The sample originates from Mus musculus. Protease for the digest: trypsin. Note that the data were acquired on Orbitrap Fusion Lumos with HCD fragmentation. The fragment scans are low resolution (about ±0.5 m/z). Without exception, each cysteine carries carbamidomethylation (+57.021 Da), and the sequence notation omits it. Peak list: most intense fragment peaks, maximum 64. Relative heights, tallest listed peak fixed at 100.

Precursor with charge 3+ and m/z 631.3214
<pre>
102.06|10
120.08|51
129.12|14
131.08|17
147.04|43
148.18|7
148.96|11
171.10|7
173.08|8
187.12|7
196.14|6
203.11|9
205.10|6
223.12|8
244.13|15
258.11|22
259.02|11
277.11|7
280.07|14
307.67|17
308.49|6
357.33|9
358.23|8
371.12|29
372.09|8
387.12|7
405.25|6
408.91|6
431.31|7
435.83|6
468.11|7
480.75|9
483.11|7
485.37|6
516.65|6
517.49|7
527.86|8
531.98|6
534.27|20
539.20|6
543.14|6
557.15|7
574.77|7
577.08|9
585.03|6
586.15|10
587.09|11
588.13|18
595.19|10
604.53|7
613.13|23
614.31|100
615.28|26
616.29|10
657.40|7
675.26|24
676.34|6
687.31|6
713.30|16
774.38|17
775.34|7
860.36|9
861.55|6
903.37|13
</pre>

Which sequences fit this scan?
SPITFEVEEFVPCIPK - high

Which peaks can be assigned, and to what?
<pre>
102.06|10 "?"
120.08|51 "immonium F"
129.12|14 "y1-H2O+"
131.08|17 "?"
147.04|43 "y1+"
148.18|7 "?"
148.96|11 "?"
171.10|7 "?"
173.08|8 "?"
187.12|7 "?"
196.14|6 "?"
203.11|9 "?"
205.10|6 "?"
223.12|8 "?"
244.13|15 "y2+"
258.11|22 "?"
259.02|11 "?"
277.11|7 "?"
280.07|14 "b3-H2O+"
307.67|17 "y5++"
308.49|6 "?"
357.33|9 "y3+ or y6++"
358.23|8 "?"
371.12|29 "a4+"
372.09|8 "?"
387.12|7 "?"
405.25|6 "?"
408.91|6 "?"
431.31|7 "?"
435.83|6 "?"
468.11|7 "?"
480.75|9 "?"
483.11|7 "?"
485.37|6 "?"
516.65|6 "b9++"
517.49|7 "?"
527.86|8 "?"
531.98|6 "?"
534.27|20 "?"
539.20|6 "?"
543.14|6 "?"
557.15|7 "?"
574.77|7 "?"
577.08|9 "?"
585.03|6 "?"
586.15|10 "?"
587.09|11 "?"
588.13|18 "?"
595.19|10 "?"
604.53|7 "?"
613.13|23 "?"
614.31|100 "y5+"
615.28|26 "y5+ isotope"
616.29|10 "?"
657.40|7 "?"
675.26|24 "b6+"
676.34|6 "b6+ isotope"
687.31|6 "?"
713.30|16 "y6+"
774.38|17 "b7+"
775.34|7 "b7+ isotope"
860.36|9 "y7+"
861.55|6 "y7+ isotope"
903.37|13 "b8+"
</pre>

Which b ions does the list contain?
b6, b7, b8 and b9.